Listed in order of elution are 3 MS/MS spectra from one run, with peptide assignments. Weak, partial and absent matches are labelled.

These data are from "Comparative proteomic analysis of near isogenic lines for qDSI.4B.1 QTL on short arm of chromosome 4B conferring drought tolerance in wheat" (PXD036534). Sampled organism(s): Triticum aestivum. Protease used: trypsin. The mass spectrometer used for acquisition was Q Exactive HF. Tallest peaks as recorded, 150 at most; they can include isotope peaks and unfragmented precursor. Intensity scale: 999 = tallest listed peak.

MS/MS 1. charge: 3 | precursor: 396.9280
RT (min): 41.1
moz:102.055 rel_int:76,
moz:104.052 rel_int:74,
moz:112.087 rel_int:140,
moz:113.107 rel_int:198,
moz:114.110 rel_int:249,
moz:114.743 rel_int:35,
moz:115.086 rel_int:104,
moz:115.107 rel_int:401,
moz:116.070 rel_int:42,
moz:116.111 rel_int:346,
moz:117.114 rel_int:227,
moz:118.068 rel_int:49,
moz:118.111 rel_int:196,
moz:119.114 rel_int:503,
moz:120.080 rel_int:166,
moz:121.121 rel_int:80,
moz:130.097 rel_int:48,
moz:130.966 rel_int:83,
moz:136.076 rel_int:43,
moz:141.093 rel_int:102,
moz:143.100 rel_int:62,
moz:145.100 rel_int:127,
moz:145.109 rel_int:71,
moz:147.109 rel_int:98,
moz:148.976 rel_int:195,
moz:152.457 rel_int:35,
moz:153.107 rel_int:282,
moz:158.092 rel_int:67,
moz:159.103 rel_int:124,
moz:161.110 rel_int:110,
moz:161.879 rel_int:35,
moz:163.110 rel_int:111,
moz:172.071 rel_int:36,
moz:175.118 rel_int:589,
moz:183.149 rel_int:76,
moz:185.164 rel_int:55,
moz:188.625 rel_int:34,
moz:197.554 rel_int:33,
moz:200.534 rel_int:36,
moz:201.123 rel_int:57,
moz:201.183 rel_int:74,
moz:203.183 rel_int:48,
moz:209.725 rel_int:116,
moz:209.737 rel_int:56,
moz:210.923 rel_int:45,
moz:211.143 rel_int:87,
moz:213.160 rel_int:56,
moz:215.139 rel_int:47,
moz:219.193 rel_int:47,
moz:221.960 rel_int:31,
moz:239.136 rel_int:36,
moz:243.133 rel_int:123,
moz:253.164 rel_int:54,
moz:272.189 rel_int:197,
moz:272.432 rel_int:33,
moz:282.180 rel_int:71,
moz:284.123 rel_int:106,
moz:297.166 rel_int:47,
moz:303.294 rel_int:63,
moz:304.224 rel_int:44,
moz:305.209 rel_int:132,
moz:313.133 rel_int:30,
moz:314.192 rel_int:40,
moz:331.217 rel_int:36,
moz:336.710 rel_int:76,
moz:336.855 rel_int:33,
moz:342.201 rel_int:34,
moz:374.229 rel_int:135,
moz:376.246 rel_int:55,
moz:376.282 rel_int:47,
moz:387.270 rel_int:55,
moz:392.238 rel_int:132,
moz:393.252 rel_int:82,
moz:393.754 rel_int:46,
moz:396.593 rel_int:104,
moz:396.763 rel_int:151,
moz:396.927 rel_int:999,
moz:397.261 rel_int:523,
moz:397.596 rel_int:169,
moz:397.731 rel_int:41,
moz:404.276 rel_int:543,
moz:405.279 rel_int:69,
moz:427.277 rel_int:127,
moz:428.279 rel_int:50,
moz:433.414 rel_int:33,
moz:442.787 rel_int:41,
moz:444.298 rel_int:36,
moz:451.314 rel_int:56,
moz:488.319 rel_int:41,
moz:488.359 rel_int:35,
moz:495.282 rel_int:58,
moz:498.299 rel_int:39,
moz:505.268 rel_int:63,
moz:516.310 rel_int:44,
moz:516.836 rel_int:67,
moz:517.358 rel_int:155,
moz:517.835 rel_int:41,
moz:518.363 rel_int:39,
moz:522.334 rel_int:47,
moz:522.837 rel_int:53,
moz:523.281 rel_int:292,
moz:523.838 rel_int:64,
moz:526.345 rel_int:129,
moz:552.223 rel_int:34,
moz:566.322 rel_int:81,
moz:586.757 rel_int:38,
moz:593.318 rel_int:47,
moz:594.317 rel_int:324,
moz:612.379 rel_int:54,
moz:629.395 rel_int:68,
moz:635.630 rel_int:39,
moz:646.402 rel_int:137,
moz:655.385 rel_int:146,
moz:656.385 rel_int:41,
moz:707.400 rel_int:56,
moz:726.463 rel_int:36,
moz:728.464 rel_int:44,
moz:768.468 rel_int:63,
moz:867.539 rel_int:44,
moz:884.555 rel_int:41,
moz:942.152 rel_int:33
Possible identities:
1. [+304.2054]-VLEVIRR (probable)
2. [+304.2054]-VIEVLRR (unlikely)
3. [+304.2054]-VLEVLRR (unlikely)
Precursor neutral mass: 1187.762 Da
Residues the ladder does not order: none
Ions assigned, taking the likeliest candidate:
102.055 → imm E
112.087 → imm R-NH3
113.107 → reporter
114.110 → reporter
115.107 → reporter
116.111 → reporter
117.114 → reporter
118.111 → reporter
119.114 → reporter
121.121 → reporter
158.092 → y1-NH3
175.118 → y1
272.189 → y4 2+
305.209 → whole tag
314.192 → y2-NH3
331.217 → y2
336.710 → y5 2+
342.201 → int(LEV)
376.282 → a1
393.252 → y6 2+
393.754 → y6 2+ iso1
396.927 → precursor 3+
397.261 → precursor 3+ iso1
397.596 → precursor 3+ iso2
404.276 → b1
405.279 → b1 iso1
427.277 → y3-NH3
428.279 → y3-NH3 iso1
444.298 → y3
498.299 → int(EVIR)
517.358 → b2
518.363 → b2 iso1
526.345 → y4-NH3
646.402 → b3
655.385 → y5-NH3
656.385 → y5-NH3 iso1
768.468 → y6-NH3

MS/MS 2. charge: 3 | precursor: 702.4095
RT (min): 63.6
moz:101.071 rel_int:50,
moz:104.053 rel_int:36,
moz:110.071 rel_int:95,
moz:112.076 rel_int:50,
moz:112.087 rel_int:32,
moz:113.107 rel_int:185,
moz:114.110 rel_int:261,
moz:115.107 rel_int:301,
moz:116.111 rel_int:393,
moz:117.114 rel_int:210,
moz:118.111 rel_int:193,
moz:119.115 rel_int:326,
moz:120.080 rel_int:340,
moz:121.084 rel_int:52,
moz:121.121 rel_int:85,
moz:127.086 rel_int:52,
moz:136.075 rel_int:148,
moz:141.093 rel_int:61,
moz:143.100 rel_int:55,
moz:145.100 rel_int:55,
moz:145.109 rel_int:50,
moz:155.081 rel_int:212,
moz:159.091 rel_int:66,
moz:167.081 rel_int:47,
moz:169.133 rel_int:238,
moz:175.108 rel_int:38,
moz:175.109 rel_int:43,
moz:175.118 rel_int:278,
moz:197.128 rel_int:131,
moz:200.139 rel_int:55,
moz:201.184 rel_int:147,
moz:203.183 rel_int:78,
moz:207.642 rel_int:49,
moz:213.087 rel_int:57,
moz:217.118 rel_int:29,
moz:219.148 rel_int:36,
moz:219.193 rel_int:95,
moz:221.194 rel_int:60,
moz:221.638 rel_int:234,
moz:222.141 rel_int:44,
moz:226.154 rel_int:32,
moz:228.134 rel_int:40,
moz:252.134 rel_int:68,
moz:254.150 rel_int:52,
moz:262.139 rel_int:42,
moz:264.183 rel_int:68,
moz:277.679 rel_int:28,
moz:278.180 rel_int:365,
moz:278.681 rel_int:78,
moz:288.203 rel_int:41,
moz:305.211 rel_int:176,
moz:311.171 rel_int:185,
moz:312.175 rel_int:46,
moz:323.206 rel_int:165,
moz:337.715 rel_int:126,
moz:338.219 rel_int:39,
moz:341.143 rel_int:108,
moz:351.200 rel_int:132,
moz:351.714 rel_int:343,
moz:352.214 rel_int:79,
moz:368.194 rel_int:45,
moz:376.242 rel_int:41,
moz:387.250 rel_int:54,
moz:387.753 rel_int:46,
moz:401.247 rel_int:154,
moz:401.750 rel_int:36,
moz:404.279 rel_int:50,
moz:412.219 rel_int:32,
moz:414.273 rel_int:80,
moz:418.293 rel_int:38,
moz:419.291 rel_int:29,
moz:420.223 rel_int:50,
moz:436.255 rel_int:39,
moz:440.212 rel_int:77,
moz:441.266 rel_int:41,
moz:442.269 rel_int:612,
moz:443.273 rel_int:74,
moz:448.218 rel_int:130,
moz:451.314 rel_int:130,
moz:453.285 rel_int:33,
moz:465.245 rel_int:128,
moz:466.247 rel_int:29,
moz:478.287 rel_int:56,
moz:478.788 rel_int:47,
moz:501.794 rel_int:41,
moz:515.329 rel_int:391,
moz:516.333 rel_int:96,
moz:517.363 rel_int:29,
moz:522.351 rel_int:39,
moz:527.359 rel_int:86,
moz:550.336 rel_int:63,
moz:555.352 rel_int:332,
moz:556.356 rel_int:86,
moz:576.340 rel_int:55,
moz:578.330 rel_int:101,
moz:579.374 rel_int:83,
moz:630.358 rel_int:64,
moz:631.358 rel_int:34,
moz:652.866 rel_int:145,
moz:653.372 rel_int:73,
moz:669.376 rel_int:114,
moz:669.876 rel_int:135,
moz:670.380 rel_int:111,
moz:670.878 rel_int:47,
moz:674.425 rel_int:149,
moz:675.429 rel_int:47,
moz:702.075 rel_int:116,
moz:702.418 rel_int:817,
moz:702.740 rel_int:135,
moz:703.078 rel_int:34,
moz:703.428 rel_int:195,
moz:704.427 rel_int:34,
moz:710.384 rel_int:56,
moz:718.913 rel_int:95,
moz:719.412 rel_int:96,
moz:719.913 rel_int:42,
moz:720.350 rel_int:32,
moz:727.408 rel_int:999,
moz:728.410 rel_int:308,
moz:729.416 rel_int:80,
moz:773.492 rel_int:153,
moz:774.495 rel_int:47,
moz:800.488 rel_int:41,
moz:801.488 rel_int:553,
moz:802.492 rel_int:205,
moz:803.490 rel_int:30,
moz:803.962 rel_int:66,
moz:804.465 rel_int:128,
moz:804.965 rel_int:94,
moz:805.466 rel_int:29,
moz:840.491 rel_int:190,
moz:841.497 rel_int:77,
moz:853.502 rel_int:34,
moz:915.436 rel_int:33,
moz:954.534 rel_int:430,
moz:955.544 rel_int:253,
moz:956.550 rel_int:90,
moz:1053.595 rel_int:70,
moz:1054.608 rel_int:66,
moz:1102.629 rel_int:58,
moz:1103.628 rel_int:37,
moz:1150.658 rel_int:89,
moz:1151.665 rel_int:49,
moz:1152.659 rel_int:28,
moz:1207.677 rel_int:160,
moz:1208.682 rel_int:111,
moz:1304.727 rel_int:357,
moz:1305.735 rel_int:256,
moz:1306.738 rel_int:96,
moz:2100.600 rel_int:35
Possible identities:
1. [+304.2054]-HLFVPGPVNIPDQVIR (likely)
2. [+304.2054]-HLFVPGPVNIPDQVLR (unlikely)
Precursor neutral mass: 2104.207 Da
Ions assigned, taking the likeliest candidate:
101.071 → imm Q
110.071 → imm H
112.087 → imm R-NH3
113.107 → reporter
114.110 → reporter
115.107 → reporter
116.111 → reporter
117.114 → reporter
118.111 → reporter
119.115 → reporter
121.121 → reporter
127.086 → int(PG-CO)
155.081 → int(PG)
169.133 → int(VP-CO)
175.118 → y1
197.128 → int(VP)
200.139 → int(NI-CO)
213.087 → int(PD)
221.638 → b1 2+
222.141 → b1 2+ iso1
228.134 → int(NI)
252.134 → int(PGP)
254.150 → int(VPG)
278.180 → b2 2+
278.681 → b2 2+ iso1
288.203 → y2
305.211 → whole tag
311.171 → int(PVN)
312.175 → int(PVN) iso1
341.143 → int(PDQ)
351.200 → int(VPGP)
351.714 → b3 2+
352.214 → b3 2+ iso1
368.194 → int(GPVN)
401.247 → b4 2+
401.750 → b4 2+ iso1
414.273 → a1
440.212 → int(NIPD)
442.269 → b1
443.273 → b1 iso1
465.245 → int(PGPVN)
466.247 → int(PGPVN) iso1
478.287 → b6 2+
478.788 → b6 2+ iso1
515.329 → y4
516.333 → y4 iso1
527.359 → a2
555.352 → b2
556.356 → b2 iso1
576.340 → b8 2+
578.330 → int(PGPVNI)
630.358 → y5
631.358 → y5 iso1
652.866 → y12 2+
653.372 → y12 2+ iso1
674.425 → a3
675.429 → a3 iso1
710.384 → y6-NH3
727.408 → y6
728.410 → y6 iso1
729.416 → y6 iso2
773.492 → a4
774.495 → a4 iso1
801.488 → b4
802.492 → b4 iso1
803.490 → b4 iso2
840.491 → y7
841.497 → y7 iso1
954.534 → y8
955.544 → y8 iso1
956.550 → y8 iso2
1053.595 → y9
1054.608 → y9 iso1
1150.658 → y10
1151.665 → y10 iso1
1152.659 → y10 iso2
1207.677 → y11
1208.682 → y11 iso1
1304.727 → y12
1305.735 → y12 iso1
1306.738 → y12 iso2

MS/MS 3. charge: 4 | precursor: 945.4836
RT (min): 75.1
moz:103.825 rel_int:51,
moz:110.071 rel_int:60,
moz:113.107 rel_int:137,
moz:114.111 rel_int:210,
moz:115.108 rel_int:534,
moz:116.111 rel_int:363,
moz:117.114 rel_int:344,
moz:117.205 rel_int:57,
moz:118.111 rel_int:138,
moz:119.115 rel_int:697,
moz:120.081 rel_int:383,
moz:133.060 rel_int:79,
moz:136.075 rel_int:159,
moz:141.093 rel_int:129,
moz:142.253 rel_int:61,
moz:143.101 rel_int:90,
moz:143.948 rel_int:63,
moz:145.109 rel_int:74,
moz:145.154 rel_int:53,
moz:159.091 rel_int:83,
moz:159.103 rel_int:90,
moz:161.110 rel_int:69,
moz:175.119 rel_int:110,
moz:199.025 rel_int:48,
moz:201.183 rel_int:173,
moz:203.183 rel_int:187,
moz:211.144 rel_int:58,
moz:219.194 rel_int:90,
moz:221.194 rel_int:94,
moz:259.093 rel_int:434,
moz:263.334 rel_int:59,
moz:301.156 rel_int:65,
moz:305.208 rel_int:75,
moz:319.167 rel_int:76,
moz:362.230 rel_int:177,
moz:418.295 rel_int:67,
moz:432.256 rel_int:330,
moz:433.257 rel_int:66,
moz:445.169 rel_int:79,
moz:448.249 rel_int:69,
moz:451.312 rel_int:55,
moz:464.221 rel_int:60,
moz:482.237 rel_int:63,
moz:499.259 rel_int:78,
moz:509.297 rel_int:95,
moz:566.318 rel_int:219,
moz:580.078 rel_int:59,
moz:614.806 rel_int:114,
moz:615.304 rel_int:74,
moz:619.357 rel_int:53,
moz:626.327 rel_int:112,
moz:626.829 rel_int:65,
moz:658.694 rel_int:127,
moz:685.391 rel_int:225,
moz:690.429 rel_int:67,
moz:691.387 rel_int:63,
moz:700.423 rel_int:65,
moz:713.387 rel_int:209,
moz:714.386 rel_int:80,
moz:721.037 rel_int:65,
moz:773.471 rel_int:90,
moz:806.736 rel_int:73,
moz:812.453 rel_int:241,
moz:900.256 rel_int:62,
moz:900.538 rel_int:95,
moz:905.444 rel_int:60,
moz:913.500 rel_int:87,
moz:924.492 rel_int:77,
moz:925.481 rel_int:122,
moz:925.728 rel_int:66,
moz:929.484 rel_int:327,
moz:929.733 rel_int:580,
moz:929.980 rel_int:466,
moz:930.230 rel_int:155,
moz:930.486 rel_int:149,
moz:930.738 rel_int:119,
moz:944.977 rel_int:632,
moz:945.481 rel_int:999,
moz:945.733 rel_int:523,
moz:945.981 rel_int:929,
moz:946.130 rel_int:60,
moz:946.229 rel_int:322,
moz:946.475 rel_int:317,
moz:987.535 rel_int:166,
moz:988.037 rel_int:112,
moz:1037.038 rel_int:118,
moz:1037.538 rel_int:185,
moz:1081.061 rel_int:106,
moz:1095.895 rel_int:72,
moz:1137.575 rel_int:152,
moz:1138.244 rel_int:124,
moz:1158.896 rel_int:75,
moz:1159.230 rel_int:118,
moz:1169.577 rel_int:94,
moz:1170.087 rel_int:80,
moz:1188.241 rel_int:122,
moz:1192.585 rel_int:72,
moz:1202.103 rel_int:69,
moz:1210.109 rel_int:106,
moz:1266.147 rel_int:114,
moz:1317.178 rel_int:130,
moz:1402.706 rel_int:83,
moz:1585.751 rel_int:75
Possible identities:
1. [+304.2054]-GFGFVTM[+15.9949]STIEEADK[+304.2054]AIETFNRYDISGR (probable)
Precursor neutral mass: 3777.905 Da
Residues the ladder does not order: M7-T9, E11-D14, K15-E18, T19-D24, S26-G27
Ions assigned:
113.107 → reporter
114.111 → reporter
115.108 → reporter
116.111 → reporter
117.114 → reporter
118.111 → reporter
119.115 → reporter
136.075 → imm Y
175.119 → y1
301.156 → y3-H2O
305.208 → whole tag
319.167 → y3
362.230 → b1
432.256 → y4
433.257 → y4 iso1
482.237 → y8-NH3 2+
509.297 → b2
566.318 → b3
614.806 → y10 2+
615.304 → y10 2+ iso1
658.694 → y14 3+
685.391 → a4
713.387 → b4
714.386 → b4 iso1
806.736 → y18 3+
812.453 → b5
913.500 → b6
929.484 → precursor-CH4SO 4+
929.733 → precursor-CH4SO 4+ iso1
929.980 → precursor-CH4SO 4+ iso2
930.230 → precursor-CH4SO 4+ iso3
945.481 → precursor 4+
945.733 → precursor 4+ iso1
945.981 → precursor 4+ iso2
946.229 → precursor 4+ iso3
987.535 → y14 2+
988.037 → y14 2+ iso1
1266.147 → y19 2+